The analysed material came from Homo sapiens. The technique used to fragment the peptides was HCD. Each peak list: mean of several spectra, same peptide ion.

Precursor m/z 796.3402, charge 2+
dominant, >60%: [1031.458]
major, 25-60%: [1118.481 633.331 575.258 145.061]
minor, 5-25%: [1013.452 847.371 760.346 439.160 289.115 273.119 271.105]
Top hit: GSGSGQSPSSGQHGTGFG [90%]
PTMs: none
Backbone bonds with an ion: 7 of 17
Order not shown by the fragments: G1-S2, G3-S4, G5-Q6, P8-S9, G11-Q12, H13-G18
What each peak is: 575.258 (y6+) | 760.346 (y8+ +GQ) | 847.371 (y9+ +S) | 1031.458 (y11+ +PS) | 1118.481 (y12+ +S) | 145.061 (b2+ +GS) | 289.115 (b4+ +GS) | 1013.452 (y11-H2O+) | 271.105 (b4-H2O+) | 273.119 (int. SGQ)